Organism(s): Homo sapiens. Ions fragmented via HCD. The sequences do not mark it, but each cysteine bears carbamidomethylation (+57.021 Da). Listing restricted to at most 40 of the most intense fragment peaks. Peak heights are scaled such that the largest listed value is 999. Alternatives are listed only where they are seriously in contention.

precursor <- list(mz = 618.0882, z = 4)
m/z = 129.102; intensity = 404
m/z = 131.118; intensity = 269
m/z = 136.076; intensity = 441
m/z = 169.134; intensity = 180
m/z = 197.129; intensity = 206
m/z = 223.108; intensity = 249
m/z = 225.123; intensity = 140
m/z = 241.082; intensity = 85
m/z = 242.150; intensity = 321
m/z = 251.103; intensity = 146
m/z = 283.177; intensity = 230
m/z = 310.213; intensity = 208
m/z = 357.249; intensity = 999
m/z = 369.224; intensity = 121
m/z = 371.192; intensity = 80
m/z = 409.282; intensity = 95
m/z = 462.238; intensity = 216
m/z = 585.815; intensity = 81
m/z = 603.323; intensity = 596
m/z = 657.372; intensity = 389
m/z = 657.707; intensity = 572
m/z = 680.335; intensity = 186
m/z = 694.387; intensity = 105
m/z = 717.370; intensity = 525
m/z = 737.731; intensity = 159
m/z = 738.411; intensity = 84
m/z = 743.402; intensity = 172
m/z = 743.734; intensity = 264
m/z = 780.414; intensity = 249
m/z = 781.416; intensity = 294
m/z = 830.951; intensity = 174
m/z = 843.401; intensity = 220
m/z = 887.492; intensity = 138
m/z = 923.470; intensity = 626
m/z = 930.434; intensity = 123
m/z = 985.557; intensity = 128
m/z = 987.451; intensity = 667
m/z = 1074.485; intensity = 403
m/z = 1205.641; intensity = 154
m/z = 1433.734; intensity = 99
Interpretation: LQEEPVIVKPMPGKPNTQNPPR (prob. 0.90)
Modifications: none; Calculated mass: 2468.3210 Da; Cleavages seen: 10 of 21; Observed mass: 2468.324 Da
Peak identities:
369.224 y3
923.470 y8
462.238 y8^2+
1205.641 y11
603.323 y11^2+
1433.734 y13
717.370 y13^2+
781.416 y14^2+
830.951 y15^2+
887.492 y16^2+
985.557 y18^2+
657.372 y18^3+
743.402 y20^3+
242.150 b2
371.192 b3
225.123 b2-NH3
283.177 internal-PGK
310.213 internal-PVI
409.282 internal-PVIV
657.707 y18^3+ iso1
743.734 y20^3+ iso1